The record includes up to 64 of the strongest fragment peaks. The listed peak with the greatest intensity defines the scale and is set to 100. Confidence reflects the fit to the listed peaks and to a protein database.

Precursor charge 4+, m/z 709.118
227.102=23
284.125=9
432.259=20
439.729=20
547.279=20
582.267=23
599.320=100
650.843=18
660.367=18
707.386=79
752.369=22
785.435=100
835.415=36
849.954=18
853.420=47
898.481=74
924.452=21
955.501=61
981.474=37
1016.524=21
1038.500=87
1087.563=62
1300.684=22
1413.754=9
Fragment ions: y(3) +KER = 432.259, y(4) +D = 547.279, y(5) +I = 660.367, y(8) +DQL = 1016.524, y(9) +A = 1087.563, y(11) +NV = 1300.684, y(11)^2 = 650.843, y(12) +L = 1413.754, y(12)^2 = 707.386, y(14)^2 +GV = 785.435, y(15)^2 +E = 849.954, y(16)^2 +P = 898.481, y(16)^3 = 599.320, y(18)^2 +GG = 955.501, b(4) = 582.267, b(6) +LG = 752.369, b(7) +T = 853.420, b(8) +A = 924.452, b(9) +G = 981.474, b(10) +G = 1038.500, b(7)-H2O = 835.415, int(PE) = 227.102, int(GPE) = 284.125
Top candidate: YRFDLGTAGGPEGVLNVADQLIDKER
Chance of being right: 0.99
Modifications: none
Monoisotopic mass: 2832.4406 Da
Intensity explained: 98%
Bonds covered: 15 of 25
Protein match: Thiol:disulfide interchange protein (dsbA, Q88RK2)
Position in protein: 182-207
Taxon: Pseudomonas putida
Precursor neutral mass: 2832.443 Da

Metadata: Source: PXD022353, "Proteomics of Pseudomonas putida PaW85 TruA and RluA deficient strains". Species sampled: Pseudomonas putida KT2440. Experimental condition: strain: PaW85 (KT2440 isogenic); material: whole cells; genotype: rluA deletion; medium: M9 glucose + casamino acids; time: mid-log phase. Peptides were produced with trypsin as the protease. Instrument used: LTQ Orbitrap XL.